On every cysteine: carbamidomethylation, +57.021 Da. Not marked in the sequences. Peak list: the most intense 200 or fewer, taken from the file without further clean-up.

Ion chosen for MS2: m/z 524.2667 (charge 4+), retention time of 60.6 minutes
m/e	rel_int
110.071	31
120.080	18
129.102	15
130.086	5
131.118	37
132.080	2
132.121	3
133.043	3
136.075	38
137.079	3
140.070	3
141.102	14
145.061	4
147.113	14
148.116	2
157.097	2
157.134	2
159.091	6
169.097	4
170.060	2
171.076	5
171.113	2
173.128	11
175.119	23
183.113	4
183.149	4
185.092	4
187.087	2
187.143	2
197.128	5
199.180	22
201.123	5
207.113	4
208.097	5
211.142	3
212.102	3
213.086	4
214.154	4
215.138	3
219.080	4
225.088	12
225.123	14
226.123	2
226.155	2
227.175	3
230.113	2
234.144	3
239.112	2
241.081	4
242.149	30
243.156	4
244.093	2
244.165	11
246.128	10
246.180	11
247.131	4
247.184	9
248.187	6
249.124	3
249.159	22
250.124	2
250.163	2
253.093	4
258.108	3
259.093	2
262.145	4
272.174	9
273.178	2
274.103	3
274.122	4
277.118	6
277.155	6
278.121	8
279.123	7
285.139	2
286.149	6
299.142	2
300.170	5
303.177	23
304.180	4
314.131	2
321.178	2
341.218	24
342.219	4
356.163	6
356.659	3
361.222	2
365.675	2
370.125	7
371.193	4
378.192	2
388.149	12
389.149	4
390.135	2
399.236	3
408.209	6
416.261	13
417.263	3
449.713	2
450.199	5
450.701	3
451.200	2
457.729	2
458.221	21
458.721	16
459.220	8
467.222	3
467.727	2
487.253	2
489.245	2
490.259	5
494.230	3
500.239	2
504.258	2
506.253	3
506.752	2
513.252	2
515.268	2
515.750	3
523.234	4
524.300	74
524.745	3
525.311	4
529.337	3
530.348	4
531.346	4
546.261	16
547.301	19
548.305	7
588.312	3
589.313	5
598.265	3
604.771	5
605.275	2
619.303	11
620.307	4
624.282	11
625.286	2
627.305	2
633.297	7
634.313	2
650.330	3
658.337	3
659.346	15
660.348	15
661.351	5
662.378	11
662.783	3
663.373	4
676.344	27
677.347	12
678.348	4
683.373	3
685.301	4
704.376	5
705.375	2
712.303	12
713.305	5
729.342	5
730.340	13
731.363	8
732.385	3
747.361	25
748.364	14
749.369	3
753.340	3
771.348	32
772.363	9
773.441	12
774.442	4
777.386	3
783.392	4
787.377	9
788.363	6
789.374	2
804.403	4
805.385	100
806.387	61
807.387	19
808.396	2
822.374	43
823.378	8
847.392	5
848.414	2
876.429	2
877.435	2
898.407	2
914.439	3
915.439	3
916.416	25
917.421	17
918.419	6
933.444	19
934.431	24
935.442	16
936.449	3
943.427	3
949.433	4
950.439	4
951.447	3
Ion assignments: 110.071 Imm-H, 120.080 Imm-F, 129.102 y1-H2O, 130.086 y1-NH3, 147.113 y1, 148.116 y1 iso1, 171.113 y3^2, 212.102 b2-H2O, 213.086 b2-NH3, 226.155 y2-H2O, 230.113 b2, 244.165 y2, 299.142 b5-H2O^2, 341.218 y3, 342.219 y3 iso1, 356.163 b6-H2O^2, 356.659 b6-NH3^2, 457.729 y8^2, 547.301 y5-H2O, 548.305 y5-H2O iso1, 598.265 b5-NH3, 650.330 b11-H2O^2, 683.373 y12^2, 712.303 b6-NH3, 713.305 b6-NH3 iso1, 777.386 y7, 914.439 y8
Possible sequences:
- QTFTHNPLLQHDPSHPPK, probability 0.90
Theoretical neutral mass: 2093.0443 Da | Precursor error: -3.1 ppm | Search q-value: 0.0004 | Source protein: Mitochondrial inner membrane protein OXA1L (Oxa1l, Q8BGA9) | Species: Mus musculus | Precursor neutral mass: 2093.038 Da | Order taken from the database: Q1-T2, F3-N6, P7-Q10, D12-H15
Looks chimeric with: LQEEMLQR, charge 2, m/z 523.77; its peaks: 175.119 y1, 242.149 b2, 303.177 y2, 371.193 b3, 416.261 y3, 676.344 y5, 805.385 y6, 933.444 y7

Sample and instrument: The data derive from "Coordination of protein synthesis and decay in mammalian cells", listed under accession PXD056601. The biological source of the sample is Mus musculus. Proteins were subjected to digestion with trypsin. Data were collected with HCD fragmentation on Orbitrap Exploris 480.